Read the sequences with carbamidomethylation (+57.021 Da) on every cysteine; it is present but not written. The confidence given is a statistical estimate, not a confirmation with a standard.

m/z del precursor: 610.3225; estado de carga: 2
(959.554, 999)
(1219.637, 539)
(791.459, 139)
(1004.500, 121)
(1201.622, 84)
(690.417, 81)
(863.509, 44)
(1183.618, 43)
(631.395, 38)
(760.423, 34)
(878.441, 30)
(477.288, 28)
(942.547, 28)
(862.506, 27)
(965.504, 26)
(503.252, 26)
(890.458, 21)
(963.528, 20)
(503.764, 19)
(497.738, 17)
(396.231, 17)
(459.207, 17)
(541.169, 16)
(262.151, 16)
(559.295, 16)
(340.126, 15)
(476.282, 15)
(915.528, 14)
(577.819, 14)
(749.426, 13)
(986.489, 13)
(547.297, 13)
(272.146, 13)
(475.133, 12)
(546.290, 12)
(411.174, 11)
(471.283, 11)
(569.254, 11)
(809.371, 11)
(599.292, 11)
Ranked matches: {"EMPATK(+86.04)TLSR": "90%"}
Precursor error: +2.2 ppm
Explained intensity: 71%
Cleavages seen: 6 of 9
Observed mass: 1218.630 Da
Order taken from the database: E1-M2, T7-L8, S9-R10
What each peak is: y2+ +SR 262.151 | y4+ +TL 476.282 | y5+ +K(+86.04) 690.417 | y6+ +T 791.459 | y6++ 396.231 | y7+ +A 862.506 | y8+ +P 959.554 | y8-H2O++ 471.283 | b3-H2O+ 340.126 | b4-H2O+ 411.174 | p+ 1219.637

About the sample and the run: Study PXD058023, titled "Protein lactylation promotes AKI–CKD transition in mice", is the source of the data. Species of origin: Mus musculus. Enzyme used for proteolysis: trypsin. Spectra from timsTOF Pro. Charge deconvolution was applied to those fragments whose charge was readable.